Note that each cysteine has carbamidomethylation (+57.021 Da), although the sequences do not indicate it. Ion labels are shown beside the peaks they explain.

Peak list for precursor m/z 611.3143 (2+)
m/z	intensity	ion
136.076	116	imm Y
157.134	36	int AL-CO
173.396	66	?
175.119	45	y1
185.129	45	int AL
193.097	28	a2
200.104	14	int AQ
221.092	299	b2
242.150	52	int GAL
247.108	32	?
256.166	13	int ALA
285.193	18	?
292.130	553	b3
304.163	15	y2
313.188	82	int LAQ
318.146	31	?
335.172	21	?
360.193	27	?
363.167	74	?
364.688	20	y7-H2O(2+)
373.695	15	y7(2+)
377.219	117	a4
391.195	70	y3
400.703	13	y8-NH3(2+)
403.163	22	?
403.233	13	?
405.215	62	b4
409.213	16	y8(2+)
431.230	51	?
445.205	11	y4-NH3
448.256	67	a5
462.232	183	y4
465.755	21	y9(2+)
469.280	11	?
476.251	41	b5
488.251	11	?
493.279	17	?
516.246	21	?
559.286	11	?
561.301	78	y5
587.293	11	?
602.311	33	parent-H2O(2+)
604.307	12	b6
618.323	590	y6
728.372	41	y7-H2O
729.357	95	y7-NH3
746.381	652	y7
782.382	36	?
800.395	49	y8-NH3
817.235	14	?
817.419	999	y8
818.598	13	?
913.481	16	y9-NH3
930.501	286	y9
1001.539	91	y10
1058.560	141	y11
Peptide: YGALAQGVASER
ID confidence: confident
Mods: none
Chemical formula: C52H84N16O18
Monoisotopic mass: 1220.6149 Da
Cleavages seen: 11 of 11
Protein match: Competence protein A (FEAC_24820, A0A0D8FS67)
Residues: 425-436
Species: Ferrimicrobium acidiphilum
Residues the ladder does not order: none

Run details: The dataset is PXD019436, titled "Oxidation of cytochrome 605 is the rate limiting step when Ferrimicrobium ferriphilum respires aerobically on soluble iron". The sample was prepared from Ferrimicrobium acidiphilum DSM 19497. Sample details: run type: fraction series; strain: DSM 19497; material: cells; fraction: basic reverse phase fraction 06. Enzymatic digestion was performed using trypsin. The spectra come from Orbitrap Fusion, and fragmentation was by HCD.